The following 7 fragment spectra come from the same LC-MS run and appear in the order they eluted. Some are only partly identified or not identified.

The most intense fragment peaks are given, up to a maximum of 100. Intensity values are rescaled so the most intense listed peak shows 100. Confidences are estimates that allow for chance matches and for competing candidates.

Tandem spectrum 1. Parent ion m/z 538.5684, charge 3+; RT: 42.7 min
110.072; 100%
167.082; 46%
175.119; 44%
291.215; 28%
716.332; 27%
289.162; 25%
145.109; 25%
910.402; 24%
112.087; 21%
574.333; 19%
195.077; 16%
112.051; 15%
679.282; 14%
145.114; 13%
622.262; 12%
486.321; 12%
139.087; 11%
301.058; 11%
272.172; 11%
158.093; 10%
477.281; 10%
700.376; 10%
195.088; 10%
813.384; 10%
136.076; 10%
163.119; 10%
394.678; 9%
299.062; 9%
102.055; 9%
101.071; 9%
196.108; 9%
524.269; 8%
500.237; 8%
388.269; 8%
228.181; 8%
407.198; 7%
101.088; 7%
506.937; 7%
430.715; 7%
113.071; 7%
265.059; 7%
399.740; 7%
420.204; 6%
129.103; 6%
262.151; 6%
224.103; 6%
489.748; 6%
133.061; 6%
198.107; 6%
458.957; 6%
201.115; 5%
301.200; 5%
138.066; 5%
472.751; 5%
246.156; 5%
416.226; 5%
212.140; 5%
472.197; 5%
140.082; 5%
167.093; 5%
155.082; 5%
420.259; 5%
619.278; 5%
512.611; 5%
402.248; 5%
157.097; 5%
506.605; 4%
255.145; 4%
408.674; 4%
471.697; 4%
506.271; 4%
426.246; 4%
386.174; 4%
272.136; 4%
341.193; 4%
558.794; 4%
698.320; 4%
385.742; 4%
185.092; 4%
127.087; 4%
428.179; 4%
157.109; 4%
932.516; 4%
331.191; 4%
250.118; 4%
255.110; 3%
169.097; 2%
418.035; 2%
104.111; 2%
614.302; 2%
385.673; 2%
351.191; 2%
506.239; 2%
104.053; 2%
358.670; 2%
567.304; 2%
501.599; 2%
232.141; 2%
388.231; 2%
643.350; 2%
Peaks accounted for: y1+ +K(itraq4) at 291.22, y2+ +E at 420.26, y3+ +G at 477.28, y4+ +P at 574.33, b2+ +(itraq4)-GS at 289.16, b3+ +M at 420.20, y2-H2O+ at 402.25, y5-H2O+ at 643.35, y6-H2O+ at 700.38, b8-H3PO4++ at 428.18, b9-H3PO4++ at 471.70, Imm-E at 102.06, Imm-M at 104.05, Imm-H at 110.07, intact tag at 145.11
Match: (itraq4)-GSMS(ph)N(deam)GHGSPGEK(itraq4) - low; alternatively (itraq4)-GSMSNGHGS(ph)PGEK(itraq4) via the M+1 peak - very low

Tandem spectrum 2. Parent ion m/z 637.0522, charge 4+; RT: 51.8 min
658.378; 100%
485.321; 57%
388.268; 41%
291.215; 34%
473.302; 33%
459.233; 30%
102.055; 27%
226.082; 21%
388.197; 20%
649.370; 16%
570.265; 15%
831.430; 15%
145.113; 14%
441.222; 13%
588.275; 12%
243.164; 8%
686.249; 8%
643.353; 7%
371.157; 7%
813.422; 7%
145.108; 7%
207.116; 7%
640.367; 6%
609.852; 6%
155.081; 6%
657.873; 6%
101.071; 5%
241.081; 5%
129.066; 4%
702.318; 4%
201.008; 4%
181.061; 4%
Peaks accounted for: y1+ +K(itraq4) at 291.22, y2+ +P at 388.27, y3+ +P at 485.32, y3++ at 243.16, y6++ +K(itraq4)ST at 473.30, y9++ +GTD at 609.85, y10++ +P at 658.38, b5+ at 686.25, y10-H2O++ at 649.37, b3-H3PO4+ at 388.20, b4-H3PO4+ at 459.23, b5-H3PO4+ at 588.28, b6-H3PO4+ at 702.32, PG internal at 155.08, DPGT internal at 371.16, PGTDK(itraq4) internal at 643.35, Imm-Q at 101.07, Imm-E at 102.06, intact tag at 145.11
Match: (itraq4)-SSS(ph)AENQEGDPGTDK(itraq4)STPPK(itraq4) via the M+1 peak - low; alternatively (itraq4)-SS(ph)SAENQEGDPGTDK(itraq4)STPPK(itraq4) via the M+1 peak - low; alternatively (itraq4)-S(ph)SSAENQEGDPGTDK(itraq4)STPPK(itraq4) via the M+1 peak - very low
These differ only in where the modification sits.
Taxon: Mus musculus

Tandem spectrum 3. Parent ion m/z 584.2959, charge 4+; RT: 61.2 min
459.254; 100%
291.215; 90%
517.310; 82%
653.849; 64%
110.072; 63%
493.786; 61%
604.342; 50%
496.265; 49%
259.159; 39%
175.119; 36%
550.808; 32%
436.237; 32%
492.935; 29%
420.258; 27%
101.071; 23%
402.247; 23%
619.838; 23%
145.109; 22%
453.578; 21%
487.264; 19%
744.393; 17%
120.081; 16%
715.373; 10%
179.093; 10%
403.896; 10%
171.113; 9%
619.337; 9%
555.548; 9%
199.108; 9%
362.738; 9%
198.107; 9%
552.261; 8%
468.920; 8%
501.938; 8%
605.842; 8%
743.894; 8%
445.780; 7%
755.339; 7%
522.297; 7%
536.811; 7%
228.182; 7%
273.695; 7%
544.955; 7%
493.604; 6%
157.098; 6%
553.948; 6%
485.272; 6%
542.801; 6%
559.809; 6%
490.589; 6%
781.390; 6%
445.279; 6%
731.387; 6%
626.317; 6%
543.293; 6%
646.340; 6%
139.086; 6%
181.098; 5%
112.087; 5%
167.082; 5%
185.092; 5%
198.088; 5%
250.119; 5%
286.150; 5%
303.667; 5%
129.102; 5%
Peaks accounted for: y1+ +K(itraq4) at 291.22, y2+ +E at 420.26, y3+ +P at 517.31, y3++ at 259.16, y4+ +S at 604.34, b5++ at 362.74, b7++ +FN(deam) at 493.79, b8++ +G at 522.30, b9++ +G at 550.81, b10++ +H at 619.34, y2-H2O+ at 402.25, y5-NH3+ at 715.37, b7-NH3++ at 485.27, b11-H3PO4++ at 653.85, SP-CO internal at 157.10, SP-H2O internal at 167.08, PT-CO internal at 171.11, PT-H2O internal at 181.10, SP internal at 185.09, PT internal at 199.11, Imm-Q at 101.07, Imm-H at 110.07, Imm-R-NH3 at 112.09, Imm-F at 120.08, intact tag at 145.11
Match: (itraq4)-RLPGRFN(deam)GGHS(ph)PTQSPEK(itraq4) - moderate

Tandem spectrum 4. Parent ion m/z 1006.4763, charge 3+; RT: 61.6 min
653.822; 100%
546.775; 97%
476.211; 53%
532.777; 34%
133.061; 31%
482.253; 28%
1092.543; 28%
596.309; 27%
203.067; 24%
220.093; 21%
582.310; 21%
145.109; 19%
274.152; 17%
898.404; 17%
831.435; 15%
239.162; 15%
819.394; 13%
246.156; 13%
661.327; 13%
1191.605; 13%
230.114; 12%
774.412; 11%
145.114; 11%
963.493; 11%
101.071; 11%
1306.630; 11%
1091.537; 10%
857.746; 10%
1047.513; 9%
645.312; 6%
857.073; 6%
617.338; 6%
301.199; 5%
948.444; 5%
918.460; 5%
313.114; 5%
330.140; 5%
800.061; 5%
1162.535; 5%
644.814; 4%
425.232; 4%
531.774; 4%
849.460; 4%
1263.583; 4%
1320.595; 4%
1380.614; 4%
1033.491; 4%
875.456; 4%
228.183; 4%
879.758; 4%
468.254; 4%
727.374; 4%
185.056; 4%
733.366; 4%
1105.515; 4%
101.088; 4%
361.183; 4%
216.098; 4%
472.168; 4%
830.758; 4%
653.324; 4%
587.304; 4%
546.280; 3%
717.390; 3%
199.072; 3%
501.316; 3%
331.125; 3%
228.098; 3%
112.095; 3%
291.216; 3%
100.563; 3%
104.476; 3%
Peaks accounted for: y1+ +N at 133.06, y2+ +S at 220.09, b1+ +(itraq4)-E at 274.15, b2+ +S at 361.18, b3+ +D at 476.21, b5+ +TK(itraq4) at 849.46, b5++ at 425.23, b6+ +N at 963.49, b6++ at 482.25, b7+ +E at 1092.54, b7++ at 546.78, b8+ +V at 1191.61, b8++ at 596.31, b9+ +N(deam) at 1306.63, b9++ at 653.82, b14++ at 898.40, y2-NH3+ at 203.07, y3-H2O+ at 330.14, y3-NH3+ at 331.13, y11-NH3+ at 1320.60, b8-H2O++ at 587.30, b9-H2O++ at 644.81, b9-NH3++ at 645.31, a1+ at 246.16, QS internal at 216.10, TQ internal at 230.11, DIK(itraq4) internal at 501.32, TK(itraq4)NE internal at 617.34, Imm-Q at 101.07, intact tag at 145.11
Match: (itraq4)-ESDTK(itraq4)NEVN(deam)GTSEDIK(itraq4)SEGDTQSN - high
Precursor error: +3.7 ppm | Cleavages seen: 11 of 23 | Taxon: Mus musculus

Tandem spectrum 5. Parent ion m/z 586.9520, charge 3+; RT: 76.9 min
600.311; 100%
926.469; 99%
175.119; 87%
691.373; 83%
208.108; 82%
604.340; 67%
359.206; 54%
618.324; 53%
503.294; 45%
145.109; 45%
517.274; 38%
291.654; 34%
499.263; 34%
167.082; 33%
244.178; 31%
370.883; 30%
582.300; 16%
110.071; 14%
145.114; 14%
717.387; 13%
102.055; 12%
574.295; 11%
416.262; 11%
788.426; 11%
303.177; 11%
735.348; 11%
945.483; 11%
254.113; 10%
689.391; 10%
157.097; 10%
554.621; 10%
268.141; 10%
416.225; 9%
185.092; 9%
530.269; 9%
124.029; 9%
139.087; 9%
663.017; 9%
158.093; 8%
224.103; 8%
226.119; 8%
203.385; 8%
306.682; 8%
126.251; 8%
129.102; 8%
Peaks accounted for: y1+ +R at 175.12, y2+ +Q at 303.18, y3+ +L at 416.26, y4+ +S at 503.29, y5+ +T at 604.34, y6+ +S at 691.37, y7+ +P at 788.43, b1+ +(itraq4)-V at 244.18, b2+ +N(deam) at 359.21, b3+ +G at 416.23, y1-NH3+ at 158.09, b4-H3PO4+ at 499.26, b5-H3PO4+ at 600.31, SP-CO internal at 157.10, SP-H2O internal at 167.08, SP internal at 185.09, intact tag at 145.11
Match: (itraq4)-VN(deam)GT(ph)TVSSPSTSLQR - high
Precursor error: +1.3 ppm | Cleavages seen: 10 of 14 | Taxon: Mus musculus

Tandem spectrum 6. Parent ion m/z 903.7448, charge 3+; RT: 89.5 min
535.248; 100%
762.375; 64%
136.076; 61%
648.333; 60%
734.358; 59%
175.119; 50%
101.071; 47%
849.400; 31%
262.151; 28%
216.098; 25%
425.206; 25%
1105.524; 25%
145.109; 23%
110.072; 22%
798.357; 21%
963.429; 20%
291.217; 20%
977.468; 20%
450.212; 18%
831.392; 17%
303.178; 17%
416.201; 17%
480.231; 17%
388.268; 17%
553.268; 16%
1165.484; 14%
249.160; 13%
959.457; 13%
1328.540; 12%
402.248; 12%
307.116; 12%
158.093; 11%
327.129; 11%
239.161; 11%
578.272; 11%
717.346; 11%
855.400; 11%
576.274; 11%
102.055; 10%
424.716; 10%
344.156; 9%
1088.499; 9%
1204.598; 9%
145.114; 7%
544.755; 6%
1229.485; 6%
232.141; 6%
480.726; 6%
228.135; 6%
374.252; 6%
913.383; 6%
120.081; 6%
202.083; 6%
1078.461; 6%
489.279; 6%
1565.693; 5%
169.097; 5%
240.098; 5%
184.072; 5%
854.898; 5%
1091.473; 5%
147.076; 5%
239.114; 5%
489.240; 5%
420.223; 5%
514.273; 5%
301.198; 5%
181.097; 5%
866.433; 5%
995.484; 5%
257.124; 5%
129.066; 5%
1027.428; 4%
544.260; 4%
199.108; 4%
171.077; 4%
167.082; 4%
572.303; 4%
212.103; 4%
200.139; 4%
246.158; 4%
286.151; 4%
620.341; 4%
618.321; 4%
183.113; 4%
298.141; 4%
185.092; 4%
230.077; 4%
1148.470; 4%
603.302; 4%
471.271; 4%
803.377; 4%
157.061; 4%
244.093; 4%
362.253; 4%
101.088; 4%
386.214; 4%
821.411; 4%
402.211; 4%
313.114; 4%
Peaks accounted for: y1+ +R at 175.12, y2+ +Q at 303.18, y3+ +M(ox) at 450.21, y4+ +Q at 578.27, y6+ +GY at 798.36, y7+ +N(deam) at 913.38, y8+ +N at 1027.43, y10+ +SD at 1229.49, b1+ +(itraq4)-T at 246.16, b3+ +SS at 420.22, b4+ +D at 535.25, b5+ +L at 648.33, b6+ +N at 762.38, b7+ +S at 849.40, b8+ +Q at 977.47, b9+ +Q at 1105.52, b10+ +V at 1204.60, y1-NH3+ at 158.09, y2-NH3+ at 286.15, y3-CH4SO+ at 386.21, y4-CH4SO+ at 514.27, y6-CH4SO+ at 734.36, y8-CH4SO+ at 963.43, y9-CH4SO+ at 1078.46, y10-CH4SO+ at 1165.48, b3-H2O+ at 402.21, b7-H2O+ at 831.39, b8-H2O+ at 959.46, b9-NH3+ at 1088.50, a5+ at 620.34, a7+ at 821.41, NS-H2O internal at 184.07, LN-CO internal at 200.14, NS internal at 202.08, SQ internal at 216.10, LN internal at 228.14, DN internal at 230.08, QQ internal at 257.12, SQQ internal at 344.16, Imm-Q at 101.07, Imm-Y at 136.08, intact tag at 145.11
Match: (itraq4)-TSSDLNSQQVLYSDNN(deam)GYQM(ox)QR - very high
Precursor error: +0.7 ppm | Cleavages seen: 17 of 21 | Taxon: Mus musculus

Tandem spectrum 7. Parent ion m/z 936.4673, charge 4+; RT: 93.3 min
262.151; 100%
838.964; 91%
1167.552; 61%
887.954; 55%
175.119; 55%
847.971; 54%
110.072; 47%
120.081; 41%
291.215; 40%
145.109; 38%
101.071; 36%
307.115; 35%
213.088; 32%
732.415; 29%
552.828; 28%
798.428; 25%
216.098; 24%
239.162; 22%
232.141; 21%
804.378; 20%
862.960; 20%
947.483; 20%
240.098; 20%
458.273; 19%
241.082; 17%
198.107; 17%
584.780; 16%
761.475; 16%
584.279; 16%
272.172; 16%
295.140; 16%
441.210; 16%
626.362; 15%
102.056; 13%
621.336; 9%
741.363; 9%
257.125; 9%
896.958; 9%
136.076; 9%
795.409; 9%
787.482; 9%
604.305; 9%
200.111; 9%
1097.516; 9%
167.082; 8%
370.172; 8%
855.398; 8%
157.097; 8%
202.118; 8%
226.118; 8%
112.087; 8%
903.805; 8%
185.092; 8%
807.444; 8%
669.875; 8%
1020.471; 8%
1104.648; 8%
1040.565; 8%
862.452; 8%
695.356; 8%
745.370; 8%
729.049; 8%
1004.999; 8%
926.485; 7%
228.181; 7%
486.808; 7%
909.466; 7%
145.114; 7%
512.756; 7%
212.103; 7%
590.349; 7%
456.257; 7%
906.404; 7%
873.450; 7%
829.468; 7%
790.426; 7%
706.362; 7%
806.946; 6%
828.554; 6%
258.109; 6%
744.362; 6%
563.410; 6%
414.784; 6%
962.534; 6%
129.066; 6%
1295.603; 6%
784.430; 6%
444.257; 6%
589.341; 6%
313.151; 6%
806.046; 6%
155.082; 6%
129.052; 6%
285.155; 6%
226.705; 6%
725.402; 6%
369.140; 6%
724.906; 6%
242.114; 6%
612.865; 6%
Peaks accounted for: y1+ +R at 175.12, y2+ +S at 262.15, y5+ +NLD at 604.31, y6+ +H at 741.36, y7+ +N at 855.40, y10+ +PNT at 1167.55, y10++ at 584.28, y12+ +GA at 1295.60, y15++ +PSQ at 804.38, b1+ +(itraq4)-S at 232.14, b5+ at 761.48, b8+ +TEL at 1104.65, b8++ at 552.83, b9++ +F at 626.36, b10++ +S at 669.88, b12++ +QE at 798.43, b13++ +Q at 862.45, b14++ +Q at 926.49, b11-H2O++ at 724.91, b11-NH3++ at 725.40, GAP internal at 226.12, QGA internal at 257.13, PSQ-H2O internal at 295.14, PSQ internal at 313.15, PSQG internal at 370.17, PSQGA internal at 441.21, Imm-Q at 101.07, Imm-E at 102.06, Imm-H at 110.07, Imm-R-NH3 at 112.09, Imm-F at 120.08, intact tag at 145.11, y10++ isotope at 584.78, b13++ isotope at 862.96
Match: (itraq4)-SSLGK(itraq4)TELFSQEQQAPDPSQGAPNTNHNLDSR via the M+1 peak - very high
Cleavages seen: 16 of 31 | Taxon: Mus musculus

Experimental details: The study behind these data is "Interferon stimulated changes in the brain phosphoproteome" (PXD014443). Taxon: Mus musculus. Sample details: material: primary astrocytes; extract: singly phosphorylated peptides; fraction: 2. Protease used: trypsin. The measurements were made on Q Exactive.